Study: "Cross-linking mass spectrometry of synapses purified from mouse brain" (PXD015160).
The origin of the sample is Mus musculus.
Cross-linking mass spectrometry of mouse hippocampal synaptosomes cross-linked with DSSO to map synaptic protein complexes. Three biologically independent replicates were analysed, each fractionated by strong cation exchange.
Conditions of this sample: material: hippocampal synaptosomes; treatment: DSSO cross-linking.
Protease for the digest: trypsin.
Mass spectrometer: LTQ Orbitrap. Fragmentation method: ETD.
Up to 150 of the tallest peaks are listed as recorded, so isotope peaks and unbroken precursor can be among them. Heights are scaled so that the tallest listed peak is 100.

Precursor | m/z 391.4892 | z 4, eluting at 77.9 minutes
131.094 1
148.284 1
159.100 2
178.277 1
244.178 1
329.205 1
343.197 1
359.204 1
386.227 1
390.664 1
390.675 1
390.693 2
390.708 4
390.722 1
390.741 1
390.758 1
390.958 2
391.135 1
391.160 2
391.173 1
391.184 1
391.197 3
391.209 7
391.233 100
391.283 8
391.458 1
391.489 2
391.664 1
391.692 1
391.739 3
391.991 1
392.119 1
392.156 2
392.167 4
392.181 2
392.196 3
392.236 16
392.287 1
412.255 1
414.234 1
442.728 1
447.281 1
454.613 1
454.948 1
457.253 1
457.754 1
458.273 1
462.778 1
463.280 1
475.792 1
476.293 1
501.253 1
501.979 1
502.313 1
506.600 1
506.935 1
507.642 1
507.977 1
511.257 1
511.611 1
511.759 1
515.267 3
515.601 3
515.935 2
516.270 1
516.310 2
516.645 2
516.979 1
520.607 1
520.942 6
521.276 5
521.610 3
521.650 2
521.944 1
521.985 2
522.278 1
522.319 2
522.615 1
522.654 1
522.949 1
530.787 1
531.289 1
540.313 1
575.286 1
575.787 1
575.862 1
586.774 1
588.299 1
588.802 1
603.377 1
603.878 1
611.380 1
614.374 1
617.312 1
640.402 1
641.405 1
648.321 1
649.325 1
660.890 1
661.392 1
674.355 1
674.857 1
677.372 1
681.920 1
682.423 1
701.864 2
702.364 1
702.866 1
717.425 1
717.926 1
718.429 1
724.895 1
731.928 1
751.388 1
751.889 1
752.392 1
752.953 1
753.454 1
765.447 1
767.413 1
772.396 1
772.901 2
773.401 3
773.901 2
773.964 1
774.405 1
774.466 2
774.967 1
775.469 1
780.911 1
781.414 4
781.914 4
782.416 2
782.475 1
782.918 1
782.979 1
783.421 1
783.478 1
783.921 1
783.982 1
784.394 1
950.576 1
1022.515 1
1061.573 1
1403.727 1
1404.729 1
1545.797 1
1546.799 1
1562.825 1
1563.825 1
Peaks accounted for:
* 131.094 = z1 +K
* 244.178 = z2 +L
* 359.204 = z3 +D
* 458.273 = z4 +V
* 614.374 = z5 +R
* 462.778 = z8(2+) +RPG
* 575.862 = z10(2+) +LI
* 611.380 = z11(2+) +A
* 343.197 = c3 +LDP
* 414.234 = c4 +A
* 640.402 = c6 +LI
* 447.281 = c8(2+) +RP
* 950.576 = c9 +G
* 475.792 = c9(2+)
* 603.377 = c11(2+) +RV
* 660.890 = c12(2+) +D
* 717.425 = c13(2+) +L
* 391.489 = precursor(4+)
* 521.650 = precursor(3+)
* 391.739 = precursor(4+)+i
* 391.991 = precursor(4+)+2i
* 463.280 = z8(2+)+i
* 476.293 = c9(2+)+i
* 521.985 = precursor(3+)+i
* 522.319 = precursor(3+)+2i
* 522.654 = precursor(3+)+3i
* 603.878 = c11(2+)+i
* 641.405 = c6+i
* 661.392 = c12(2+)+i
* 717.926 = c13(2+)+i
* 718.429 = c13(2+)+2i
Matches:
1. LDPALIRPGRVDLK | confident, 99%
Modifications: none
Molecular formula: C70H123N21O19
Intensity explained: 10%
Bonds covered: 9 of 13
Protein: Mitochondrial chaperone BCS1 (Bcs1l, Q9CZP5)
Protein's organism: Mus musculus
Neutral mass: 1561.928 Da